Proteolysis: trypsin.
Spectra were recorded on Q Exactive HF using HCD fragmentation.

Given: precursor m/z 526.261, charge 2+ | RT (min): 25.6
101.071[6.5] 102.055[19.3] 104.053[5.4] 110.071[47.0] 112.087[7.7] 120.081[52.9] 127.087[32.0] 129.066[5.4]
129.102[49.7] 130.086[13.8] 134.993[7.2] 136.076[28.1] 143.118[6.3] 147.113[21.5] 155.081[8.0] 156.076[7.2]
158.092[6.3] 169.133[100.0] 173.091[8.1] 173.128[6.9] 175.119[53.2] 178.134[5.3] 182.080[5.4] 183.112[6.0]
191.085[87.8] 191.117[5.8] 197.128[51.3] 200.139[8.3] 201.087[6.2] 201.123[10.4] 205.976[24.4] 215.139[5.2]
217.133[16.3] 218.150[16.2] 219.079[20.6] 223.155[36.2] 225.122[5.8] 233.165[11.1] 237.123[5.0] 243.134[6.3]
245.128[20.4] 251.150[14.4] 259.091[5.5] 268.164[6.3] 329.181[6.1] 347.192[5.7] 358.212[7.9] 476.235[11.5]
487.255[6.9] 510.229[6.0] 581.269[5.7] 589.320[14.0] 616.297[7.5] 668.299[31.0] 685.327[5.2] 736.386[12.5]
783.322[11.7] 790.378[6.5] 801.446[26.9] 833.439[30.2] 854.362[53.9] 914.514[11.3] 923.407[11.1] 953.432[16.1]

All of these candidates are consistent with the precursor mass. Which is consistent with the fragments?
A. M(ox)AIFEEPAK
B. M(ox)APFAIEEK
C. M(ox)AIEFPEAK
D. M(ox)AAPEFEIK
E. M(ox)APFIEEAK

E
Matched b and y ions per candidate: 4 for A, 5 for B, 5 for C, 3 for D and 8 for E.

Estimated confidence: 0.99
Ions assigned: imm E 102.055, imm M 104.053, imm F 120.081, y1-H2O 129.102, y1-NH3 130.086, y1 147.113, b2-CH4SO 155.081, a2 191.085, y2-H2O 200.139, y2-NH3 201.123, y2 218.150, b2 219.079, y3-H2O 329.181, y3 347.192, int(PFI) 358.212, y4 476.235, int(PFIE) 487.255, y5 589.320, int(PFIEE) 616.297, y6 736.386, y7 833.439